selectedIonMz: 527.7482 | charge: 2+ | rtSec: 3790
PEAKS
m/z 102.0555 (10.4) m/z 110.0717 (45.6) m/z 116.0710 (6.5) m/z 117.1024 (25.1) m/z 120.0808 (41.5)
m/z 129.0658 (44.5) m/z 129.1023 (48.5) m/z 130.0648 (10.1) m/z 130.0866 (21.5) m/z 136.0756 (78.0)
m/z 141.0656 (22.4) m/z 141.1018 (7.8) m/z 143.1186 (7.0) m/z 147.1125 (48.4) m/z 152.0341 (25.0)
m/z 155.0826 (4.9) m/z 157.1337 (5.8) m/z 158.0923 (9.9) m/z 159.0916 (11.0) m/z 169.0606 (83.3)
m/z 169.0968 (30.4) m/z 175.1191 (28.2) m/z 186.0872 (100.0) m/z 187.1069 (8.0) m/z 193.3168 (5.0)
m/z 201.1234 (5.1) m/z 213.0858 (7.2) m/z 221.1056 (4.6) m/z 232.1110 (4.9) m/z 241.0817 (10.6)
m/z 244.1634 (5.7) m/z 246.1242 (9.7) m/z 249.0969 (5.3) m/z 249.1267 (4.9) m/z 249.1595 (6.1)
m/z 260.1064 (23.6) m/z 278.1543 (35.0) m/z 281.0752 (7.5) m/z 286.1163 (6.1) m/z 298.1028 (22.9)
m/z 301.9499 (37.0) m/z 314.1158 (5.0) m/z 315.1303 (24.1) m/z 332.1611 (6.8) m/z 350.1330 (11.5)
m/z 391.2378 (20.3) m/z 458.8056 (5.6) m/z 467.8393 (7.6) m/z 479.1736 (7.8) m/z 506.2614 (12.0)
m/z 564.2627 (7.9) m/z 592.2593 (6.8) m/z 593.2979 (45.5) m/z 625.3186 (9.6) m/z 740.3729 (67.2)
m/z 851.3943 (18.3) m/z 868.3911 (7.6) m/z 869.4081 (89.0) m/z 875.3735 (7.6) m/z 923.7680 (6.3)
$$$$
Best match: GQEFSDIMK (confidence 99%)
PTMs: none
Elemental formula: C45H71N11O16S
Theoretical neutral mass: 1053.4801 Da
Intensity explained: 55%
Bonds covered: 7 of 8
Neutral mass: 1053.482 Da
Stretches of unproven order: G1-Q2
Matched peaks: 102.0555 imm(E); 120.0808 imm(F); 129.1023 y1-H2O; 130.0866 y1-NH3; 147.1125 y1; 158.0923 a2; 169.0606 b2-NH3; 186.0872 b2; 278.1543 y2; 298.1028 b3-NH3; 315.1303 b3; 350.1330 internal FSD; 391.2378 y3; 506.2614 y4; 593.2979 y5; 740.3729 y6; 851.3943 y7-H2O; 869.4081 y7

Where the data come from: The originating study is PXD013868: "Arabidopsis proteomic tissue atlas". Taxon: Arabidopsis thaliana. Conditions of this sample: strain: Columbia-0; genotype: wild type. The digest was prepared with trypsin. The spectra come from Q Exactive HF, and fragmentation was by HCD.